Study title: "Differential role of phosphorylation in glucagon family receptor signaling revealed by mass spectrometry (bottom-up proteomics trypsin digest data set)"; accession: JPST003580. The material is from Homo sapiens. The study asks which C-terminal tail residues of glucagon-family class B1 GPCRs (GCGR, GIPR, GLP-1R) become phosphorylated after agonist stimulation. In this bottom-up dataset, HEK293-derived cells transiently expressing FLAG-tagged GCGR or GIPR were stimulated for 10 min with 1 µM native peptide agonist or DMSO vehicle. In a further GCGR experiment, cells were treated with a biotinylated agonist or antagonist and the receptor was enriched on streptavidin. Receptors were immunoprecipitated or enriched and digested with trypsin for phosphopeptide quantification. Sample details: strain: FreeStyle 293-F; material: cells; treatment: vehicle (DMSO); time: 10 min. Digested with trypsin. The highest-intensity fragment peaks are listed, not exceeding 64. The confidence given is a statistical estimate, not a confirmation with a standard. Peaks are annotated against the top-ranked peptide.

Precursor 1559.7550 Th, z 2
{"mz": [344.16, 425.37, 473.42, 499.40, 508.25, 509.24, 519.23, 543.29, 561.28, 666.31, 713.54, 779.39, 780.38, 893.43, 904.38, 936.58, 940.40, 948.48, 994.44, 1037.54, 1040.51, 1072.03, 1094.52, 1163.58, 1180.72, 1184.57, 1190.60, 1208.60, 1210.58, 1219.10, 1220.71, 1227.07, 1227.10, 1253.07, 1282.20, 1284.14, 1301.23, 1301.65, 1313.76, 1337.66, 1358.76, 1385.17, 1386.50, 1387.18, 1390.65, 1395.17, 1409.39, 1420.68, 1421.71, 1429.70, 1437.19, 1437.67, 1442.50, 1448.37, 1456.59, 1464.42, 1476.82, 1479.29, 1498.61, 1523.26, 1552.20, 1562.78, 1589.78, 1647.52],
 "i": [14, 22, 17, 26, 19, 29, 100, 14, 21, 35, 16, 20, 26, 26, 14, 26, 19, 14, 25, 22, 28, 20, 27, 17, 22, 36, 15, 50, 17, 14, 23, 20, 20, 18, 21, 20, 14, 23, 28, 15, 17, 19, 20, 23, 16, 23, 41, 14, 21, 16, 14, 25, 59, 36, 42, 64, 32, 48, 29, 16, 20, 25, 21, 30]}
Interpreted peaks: 519.23 y4 | 666.31 y5 | 779.39 y6 | 893.43 y7 | 1040.51 y8 | 1208.60 y10 | 508.25 b5 | 1184.57 b11 | 1094.52 y9-NH3 | 940.40 b9-H2O
Best candidate: ATYATSDFTLLELNNAANPAFNLFWAGW
Estimated confidence: 90%
Alternatives: none
Chemical formula: C147H204N34O42; Monoisotopic mass: 3117.4872 Da; Bond coverage: 8 of 27; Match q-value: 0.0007; Protein match: Protease 1 (P15636); Taxon: Achromobacter lyticus; Measured neutral mass: 3117.495 Da; Peptide ends: one end was not made by the enzyme; Residues whose order the peaks leave open: A1-T5, S6-L11, E12-N18, P19-A20, W25-W28